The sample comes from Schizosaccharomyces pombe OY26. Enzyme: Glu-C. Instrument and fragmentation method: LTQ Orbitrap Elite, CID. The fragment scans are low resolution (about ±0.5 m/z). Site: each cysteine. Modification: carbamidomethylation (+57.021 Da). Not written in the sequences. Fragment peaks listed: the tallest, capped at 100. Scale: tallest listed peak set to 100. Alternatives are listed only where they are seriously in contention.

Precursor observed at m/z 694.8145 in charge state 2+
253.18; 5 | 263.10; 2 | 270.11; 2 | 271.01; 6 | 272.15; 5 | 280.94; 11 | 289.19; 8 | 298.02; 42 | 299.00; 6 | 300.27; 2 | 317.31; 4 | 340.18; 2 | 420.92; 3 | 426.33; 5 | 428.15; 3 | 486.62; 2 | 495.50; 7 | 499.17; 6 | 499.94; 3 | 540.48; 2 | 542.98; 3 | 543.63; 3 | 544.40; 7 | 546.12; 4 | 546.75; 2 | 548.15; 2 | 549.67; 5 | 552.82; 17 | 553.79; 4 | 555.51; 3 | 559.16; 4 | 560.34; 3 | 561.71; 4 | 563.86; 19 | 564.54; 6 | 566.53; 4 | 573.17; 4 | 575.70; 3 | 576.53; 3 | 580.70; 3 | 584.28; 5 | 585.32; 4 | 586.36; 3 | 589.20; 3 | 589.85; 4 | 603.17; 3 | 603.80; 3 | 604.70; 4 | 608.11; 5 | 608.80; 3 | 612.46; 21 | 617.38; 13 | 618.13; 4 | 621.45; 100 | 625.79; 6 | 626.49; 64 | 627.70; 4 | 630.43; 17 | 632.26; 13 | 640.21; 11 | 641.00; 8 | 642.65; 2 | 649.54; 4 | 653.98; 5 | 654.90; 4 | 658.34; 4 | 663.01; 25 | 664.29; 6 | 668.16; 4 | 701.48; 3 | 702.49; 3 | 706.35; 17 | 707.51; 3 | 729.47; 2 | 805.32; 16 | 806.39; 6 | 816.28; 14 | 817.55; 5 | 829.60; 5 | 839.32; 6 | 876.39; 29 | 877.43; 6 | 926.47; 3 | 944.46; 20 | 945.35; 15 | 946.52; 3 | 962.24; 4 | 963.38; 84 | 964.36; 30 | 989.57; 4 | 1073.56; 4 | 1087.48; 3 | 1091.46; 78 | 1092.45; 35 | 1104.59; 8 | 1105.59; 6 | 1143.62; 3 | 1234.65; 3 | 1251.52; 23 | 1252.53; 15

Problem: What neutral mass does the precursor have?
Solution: Mass (neutral) 1387.614 Da, computed as (m/z − 1.00728) × 2.

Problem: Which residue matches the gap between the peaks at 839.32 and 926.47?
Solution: The gap equals 87.15 and corresponds to serine (S), which has a residue mass of 87.03.

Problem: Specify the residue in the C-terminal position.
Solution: E = glutamate.

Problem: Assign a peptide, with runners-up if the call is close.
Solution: HCKSAVRSAEDE, 0.99

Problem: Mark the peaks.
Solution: 263.10 = y2, 706.35 = y6, 805.32 = y7, 876.39 = y8, 963.38 = y9, 1091.46 = y10, 1251.52 = y11, 626.49 = y11^2, 298.02 = b2, 584.28 = b5, 839.32 = b7, 926.47 = b8, 563.86 = b10^2, 621.45 = b11^2, 1073.56 = y10-18, 617.38 = y11-18^2, 270.11 = a2, 707.51 = y6+i, 806.39 = y7+i, 877.43 = y8+i, 964.36 = y9+i, 1092.45 = y10+i, 1252.53 = y11+i

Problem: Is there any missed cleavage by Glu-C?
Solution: Missed sites: 1, after E10.

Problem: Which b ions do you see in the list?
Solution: b2, b5, b7, b8, b10 and b11.

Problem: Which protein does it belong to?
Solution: Meiotically up-regulated gene 64 protein (mug64, Q10253), residues 227 to 238.